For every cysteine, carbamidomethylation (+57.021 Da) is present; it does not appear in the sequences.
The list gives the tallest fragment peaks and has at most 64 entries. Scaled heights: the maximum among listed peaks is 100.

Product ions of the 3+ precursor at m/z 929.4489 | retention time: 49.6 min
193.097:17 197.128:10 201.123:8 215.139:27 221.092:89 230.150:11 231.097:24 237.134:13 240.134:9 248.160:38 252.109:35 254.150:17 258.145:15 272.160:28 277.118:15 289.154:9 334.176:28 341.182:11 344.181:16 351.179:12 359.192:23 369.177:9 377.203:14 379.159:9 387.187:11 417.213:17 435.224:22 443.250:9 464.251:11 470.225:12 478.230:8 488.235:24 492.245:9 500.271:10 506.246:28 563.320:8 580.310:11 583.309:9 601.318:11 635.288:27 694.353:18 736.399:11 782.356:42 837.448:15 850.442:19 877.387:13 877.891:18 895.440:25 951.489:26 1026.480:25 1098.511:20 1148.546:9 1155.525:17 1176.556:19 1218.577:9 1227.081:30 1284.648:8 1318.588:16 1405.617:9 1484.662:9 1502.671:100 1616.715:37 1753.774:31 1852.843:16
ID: YGITGVTEIVHNPSYEMLFEEETK - 0.99
Monoisotopic mass: 2785.3157 Da; Intensity explained: 84%; Bond coverage: 19 of 23; From protein: Phosphoenolpyruvate carboxykinase (ATP) (pckA, C7GDF5); Organism: Roseburia intestinalis; Stretches of unproven order: Y1-G2, T7-I9, T23-K24
Matched peaks: {"y2": 248.160, "y3": 377.203, "y4": 506.246, "y5": 635.288, "y6": 782.356, "y7": 895.440, "y8": 1026.480, "y9": 1155.525, "y10": 1318.588, "y11": 1405.617, "y12": 1502.671, "y13": 1616.715, "y14": 1753.774, "y14^2": 877.387, "y15": 1852.843, "y18^2": 1098.511, "y20^2": 1176.556, "y21^2": 1227.081, "b2": 221.092, "b3": 334.176, "b4": 435.224, "b5": 492.245, "b12": 1284.648, "y2-H2O": 230.150, "y3-H2O": 359.192, "y4-H2O": 488.235, "y12-H2O": 1484.662, "y21-NH3^2": 1218.577, "b4-H2O": 417.213, "a2": 193.097, "a5": 464.251, "int IT-H2O": 197.128, "int VT": 201.123, "int IT": 215.139, "int TE": 231.097, "int VH": 237.134, "int TGV-H2O": 240.134, "int HN": 252.109, "int GIT-H2O": 254.150, "int TGV": 258.145, "int GIT": 272.160, "int FE": 277.118, "int TEI": 344.181, "int VHN": 351.179, "int GVTE": 387.187, "int VTEI": 443.250, "y14^2 M+1": 877.891}

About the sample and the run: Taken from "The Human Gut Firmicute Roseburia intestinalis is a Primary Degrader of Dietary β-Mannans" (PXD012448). The sample analysed here came from Roseburia intestinalis L1-82. Conditions of this sample: strain: L1-82; genome: PRJNA30005; medium: YCFA with 0.5% glucose; time: mid-exponential phase. Proteolytic enzyme: trypsin. The instrument in this experiment was Q Exactive; ions were fragmented by HCD.